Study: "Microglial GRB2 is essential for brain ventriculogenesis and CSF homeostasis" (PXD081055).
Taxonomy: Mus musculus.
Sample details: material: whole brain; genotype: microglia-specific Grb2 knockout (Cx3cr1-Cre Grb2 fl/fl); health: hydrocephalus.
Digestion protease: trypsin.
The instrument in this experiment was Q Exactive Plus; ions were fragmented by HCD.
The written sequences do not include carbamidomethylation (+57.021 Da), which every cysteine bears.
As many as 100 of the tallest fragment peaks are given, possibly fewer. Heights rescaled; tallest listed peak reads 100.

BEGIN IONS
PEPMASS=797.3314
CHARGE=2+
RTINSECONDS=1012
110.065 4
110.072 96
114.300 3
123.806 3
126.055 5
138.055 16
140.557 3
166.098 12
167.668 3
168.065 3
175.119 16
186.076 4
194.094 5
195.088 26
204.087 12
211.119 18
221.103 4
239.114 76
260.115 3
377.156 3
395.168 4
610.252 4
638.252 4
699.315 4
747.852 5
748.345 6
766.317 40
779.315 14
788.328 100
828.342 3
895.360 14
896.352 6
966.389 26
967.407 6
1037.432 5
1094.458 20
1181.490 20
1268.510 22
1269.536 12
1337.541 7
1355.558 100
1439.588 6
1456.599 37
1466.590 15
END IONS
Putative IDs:
1. HTSSSGAAEGASCSER (0.99)
Modified residues: only the fixed ones
Chemical formula: C59H96N22O28S
Monoisotopic mass: 1592.6485 Da
Mass error: -0.2 ppm
Share of listed intensity explained: 79%
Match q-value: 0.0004
Protein match: G protein-regulated inducer of neurite outgrowth 1 (Gprin1, Q3UNH4)
Species: Mus musculus
Peak labels: 110.072 imm(H) | 175.119 y1 | 211.119 a2 | 221.103 b2-18 | 239.114 b2 | 395.168 b4-18 | 610.252 b7-18 | 638.252 y5 | 699.315 b8 | 766.317 y7 | 788.328 parent-18^2 | 828.342 b9 | 895.360 y8 | 966.389 y9 | 1037.432 y10 | 1094.458 y11 | 1181.490 y12 | 1268.510 y13 | 1337.541 y14-18 | 1355.558 y14 | 1439.588 y15-17 | 1456.599 y15